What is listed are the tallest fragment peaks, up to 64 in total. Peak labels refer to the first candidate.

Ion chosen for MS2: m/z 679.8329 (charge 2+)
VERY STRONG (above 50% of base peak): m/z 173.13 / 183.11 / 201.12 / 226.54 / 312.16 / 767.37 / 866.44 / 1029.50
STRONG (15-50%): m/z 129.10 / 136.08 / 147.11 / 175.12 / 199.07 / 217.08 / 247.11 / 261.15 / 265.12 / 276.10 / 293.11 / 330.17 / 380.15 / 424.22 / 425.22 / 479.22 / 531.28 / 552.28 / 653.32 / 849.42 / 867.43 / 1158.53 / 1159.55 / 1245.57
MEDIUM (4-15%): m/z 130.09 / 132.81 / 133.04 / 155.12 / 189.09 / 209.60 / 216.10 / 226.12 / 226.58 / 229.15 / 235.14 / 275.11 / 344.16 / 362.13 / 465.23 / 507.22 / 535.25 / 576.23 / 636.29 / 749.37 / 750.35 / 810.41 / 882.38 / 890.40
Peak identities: {"y1 +K": 147.11, "y2 +N": 261.15, "y3 +Y": 424.22, "y4 +Q": 552.28, "y5 +T": 653.32, "y6 +N": 767.37, "y7 +V": 866.44, "y8 +Y": 1029.50, "y9 +E": 1158.53, "y10 +S": 1245.57, "b2 +LS": 201.12, "b3 +E": 330.17, "y1-H2O": 129.10, "y1-NH3": 130.09, "y4-NH3": 535.25, "y7-NH3": 849.42, "b2-H2O": 183.11, "b3-H2O": 312.16, "a2": 173.13, "internal-SE-CO": 189.09, "internal-SE-H2O": 199.07, "internal-NT": 216.10, "internal-SE": 217.08, "internal-EY-CO": 265.12, "internal-EY": 293.11, "internal-NTQ": 344.16, "internal-SEY-H2O": 362.13, "internal-SEY": 380.15, "internal-NTQY": 507.22, "Imm-Y": 136.08}
Call: LSEYVNTQYNK (prob. 99%)
Modifications: none | Precursor error: -0.1 ppm | Source protein: DUF3883 domain-containing protein (CBS1_05165, A0ABX5QRZ6) | Protein positions: 349-359 | Residues the ladder does not order: none

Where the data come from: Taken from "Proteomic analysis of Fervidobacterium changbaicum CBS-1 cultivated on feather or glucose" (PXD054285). Sample from Fervidobacterium changbaicum. Bead-beating protein extraction, short SDS-PAGE migration, single band excision, cysteine alkylation, trypsin digestion; Exploris 480 data-dependent acquisition, label-free spectral counting. Conditions of this sample: strain: CBS-1; genome: CP026721. The sample was digested using trypsin. These spectra were measured on Orbitrap Exploris 480.